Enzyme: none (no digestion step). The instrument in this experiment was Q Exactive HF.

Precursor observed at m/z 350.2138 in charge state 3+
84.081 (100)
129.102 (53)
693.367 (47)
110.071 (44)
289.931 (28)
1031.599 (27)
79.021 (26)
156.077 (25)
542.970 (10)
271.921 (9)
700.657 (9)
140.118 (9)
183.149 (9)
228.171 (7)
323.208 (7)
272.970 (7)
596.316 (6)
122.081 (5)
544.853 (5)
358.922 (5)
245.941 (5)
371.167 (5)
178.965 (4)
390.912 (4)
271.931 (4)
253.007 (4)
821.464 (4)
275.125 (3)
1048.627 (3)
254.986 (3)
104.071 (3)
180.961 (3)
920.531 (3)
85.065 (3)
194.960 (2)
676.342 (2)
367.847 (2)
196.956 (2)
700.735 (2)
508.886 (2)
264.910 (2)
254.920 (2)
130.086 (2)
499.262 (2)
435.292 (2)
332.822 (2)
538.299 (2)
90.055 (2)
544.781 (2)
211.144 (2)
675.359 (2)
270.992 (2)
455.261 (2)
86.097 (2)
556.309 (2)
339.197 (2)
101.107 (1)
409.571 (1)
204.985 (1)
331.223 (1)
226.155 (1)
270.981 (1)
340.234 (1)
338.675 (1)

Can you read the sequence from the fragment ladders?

For precursor m/z 350.2138 and charge 3+: neutral mass 1047.620 Da.

Stepping through the y ions from the C-terminus, beginning from water plus a proton (19.018):
y1 156.077: +137.059 = H
y3 371.167: +215.090 = a gap (could be N + T, or Q + S, in either order)
y4 499.262: +128.095 = K
y5 596.316: +97.054 = P
y6 693.367: +97.051 = P
y7 821.464: +128.097 = K
y8 920.531: +99.067 = V
Subtract the last y ion from the whole peptide (MH+): 128.10 = K

Result: KVKPPK(215.090 Da)H, incomplete where a mass is shown.

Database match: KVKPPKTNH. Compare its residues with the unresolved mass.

215.090 Da is TN, whose residues add up to 215.091.
Its calculated mass is 1047.619 Da, and the precursor gives 1047.620.

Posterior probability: 99%
Peak labels: K-NH3 immonium at 84.081 | a1 at 101.107 | H immonium at 110.071 | y1 at 156.077 | b2-NH3 at 211.144 | b2 at 228.171 | internal-KPP at 323.208 | b6-NH3++ at 331.223 | y6-NH3++ at 338.675 | y3 at 371.167 | y4 at 499.262 | internal-PPKTN at 538.299 | y5 at 596.316 | y6-H2O at 675.359 | y6-NH3 at 676.342 | y6 at 693.367 | y7 at 821.464 | y8 at 920.531 | p at 1048.627